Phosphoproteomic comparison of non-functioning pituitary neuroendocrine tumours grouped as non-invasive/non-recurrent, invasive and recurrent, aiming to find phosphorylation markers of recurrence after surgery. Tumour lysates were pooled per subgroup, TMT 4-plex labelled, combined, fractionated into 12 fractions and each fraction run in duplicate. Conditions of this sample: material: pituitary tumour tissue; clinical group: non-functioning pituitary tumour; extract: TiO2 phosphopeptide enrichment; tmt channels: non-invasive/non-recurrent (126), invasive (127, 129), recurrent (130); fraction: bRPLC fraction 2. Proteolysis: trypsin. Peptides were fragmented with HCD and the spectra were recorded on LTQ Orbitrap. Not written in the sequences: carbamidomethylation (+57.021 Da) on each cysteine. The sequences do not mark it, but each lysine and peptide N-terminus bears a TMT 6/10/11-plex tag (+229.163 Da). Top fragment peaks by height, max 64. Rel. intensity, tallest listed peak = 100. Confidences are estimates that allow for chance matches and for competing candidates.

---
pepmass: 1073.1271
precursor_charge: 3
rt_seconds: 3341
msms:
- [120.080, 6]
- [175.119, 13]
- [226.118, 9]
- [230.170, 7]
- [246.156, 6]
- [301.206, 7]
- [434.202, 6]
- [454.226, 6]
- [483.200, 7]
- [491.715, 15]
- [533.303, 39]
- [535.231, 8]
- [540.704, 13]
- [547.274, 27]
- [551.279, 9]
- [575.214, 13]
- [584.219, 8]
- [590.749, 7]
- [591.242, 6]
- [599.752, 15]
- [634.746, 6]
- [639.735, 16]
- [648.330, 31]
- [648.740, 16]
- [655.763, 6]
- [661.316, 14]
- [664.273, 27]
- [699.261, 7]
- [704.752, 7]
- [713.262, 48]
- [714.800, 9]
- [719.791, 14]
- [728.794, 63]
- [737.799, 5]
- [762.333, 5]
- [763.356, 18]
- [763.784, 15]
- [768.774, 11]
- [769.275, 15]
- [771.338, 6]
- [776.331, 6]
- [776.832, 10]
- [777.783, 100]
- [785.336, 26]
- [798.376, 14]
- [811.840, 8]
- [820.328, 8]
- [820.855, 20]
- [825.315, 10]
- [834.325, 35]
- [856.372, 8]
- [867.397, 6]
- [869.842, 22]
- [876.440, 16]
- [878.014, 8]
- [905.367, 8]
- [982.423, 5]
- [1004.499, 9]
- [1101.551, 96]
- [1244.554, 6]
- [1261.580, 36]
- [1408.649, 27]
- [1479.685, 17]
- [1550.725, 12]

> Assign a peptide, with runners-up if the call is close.
AMDNHS[Phospho]DSEEELAAFCPQLDDSTVAR (firm)

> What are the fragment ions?
777.783  b11++
1101.551  y10
728.794  b11-H3PO4++
713.262  b10++
533.303  y5
1261.580  y11
834.325  b12++
648.330  y6
1408.649  y12
547.274  b3
664.273  b10-H3PO4++
785.336  b12-H3PO4++
869.842  b13++
820.855  b13-H3PO4++
763.356  y7
1479.685  y13
648.740  b9++
639.735  b9-H2O++
876.440  y8
599.752  b9-H3PO4++
769.275  b11-NH3++
491.715  b7-H3PO4++
661.316  b4
798.376  b5
540.704  b7++
575.214  b8-H2O++
175.119  y1
1550.725  y14
768.774  b11-H2O++
825.315  b12-H2O++
551.279  y10++
226.118  int(PQ)
1004.499  y9
535.231  b8-H3PO4++
584.219  b8++
856.372  b14-H3PO4++
905.367  b14++
230.170  intact tag
704.752  b10-NH3++
301.206  b1
1244.554  y11-NH3
434.202  b6-H3PO4++
867.397  b6-H3PO4
454.226  int(PQLD)
246.156  y2
120.080  immonium F
982.423  b7-H3PO4

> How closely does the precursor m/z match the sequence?
By calculation the m/z is 1073.1266, which means an error of +0.5 ppm.

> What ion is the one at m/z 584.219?
The ion observed at m/z 584.219 is b8++. It represents the first 8 residues (AMDNHSDS), charge 2+.

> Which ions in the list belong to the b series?
b1, b3, b4, b5, b7, b8, b9, b10, b11, b12, b13 and b14.